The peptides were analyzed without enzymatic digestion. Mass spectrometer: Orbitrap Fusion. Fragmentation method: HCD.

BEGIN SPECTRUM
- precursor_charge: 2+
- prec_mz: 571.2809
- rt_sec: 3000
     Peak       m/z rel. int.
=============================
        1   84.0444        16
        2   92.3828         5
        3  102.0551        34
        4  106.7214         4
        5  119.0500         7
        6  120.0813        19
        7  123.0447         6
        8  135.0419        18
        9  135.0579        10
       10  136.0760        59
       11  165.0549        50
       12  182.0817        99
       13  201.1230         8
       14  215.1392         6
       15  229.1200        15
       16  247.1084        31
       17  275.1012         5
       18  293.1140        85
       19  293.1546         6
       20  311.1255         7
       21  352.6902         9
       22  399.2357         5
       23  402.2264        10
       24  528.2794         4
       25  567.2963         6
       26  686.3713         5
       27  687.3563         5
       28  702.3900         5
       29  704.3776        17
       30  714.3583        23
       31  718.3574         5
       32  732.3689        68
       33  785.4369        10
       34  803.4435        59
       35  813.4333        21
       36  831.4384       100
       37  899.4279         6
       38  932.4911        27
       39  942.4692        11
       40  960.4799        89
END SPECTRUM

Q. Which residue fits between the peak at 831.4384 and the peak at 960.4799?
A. Delta = 129.0415; match: glutamate (E) (residue mass 129.0426).

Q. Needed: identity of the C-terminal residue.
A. The residue is tyrosine (Y).

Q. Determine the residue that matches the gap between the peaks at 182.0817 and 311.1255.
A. The gap equals 129.0438 and corresponds to glutamate (E), which has a residue mass of 129.0426.

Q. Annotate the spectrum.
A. 831.4384: b7 | 182.0817: y1 | 960.4799: b8 | 293.1140: y2-H2O | 732.3689: b6 | 136.0760: imm(Y) | 803.4435: a7 | 102.0551: a1 | 932.4911: a8 | 714.3583: b6-H2O | 813.4333: b7-H2O | 120.0813: imm(F) | 704.3776: a6 | 84.0444: imm(E-H2O) | 229.1200: int. VE | 942.4692: b8-H2O | 201.1230: int. VE-CO | 311.1255: y2 | 899.4279: y7 | 215.1392: a2 | 293.1546: b5^2 | 399.2357: b3 | 528.2794: b4

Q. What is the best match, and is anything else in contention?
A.
1) ELREGFVEY	almost certain

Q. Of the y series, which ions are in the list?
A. y1, y2 and y7.

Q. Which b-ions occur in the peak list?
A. b3, b4, b5, b6, b7 and b8.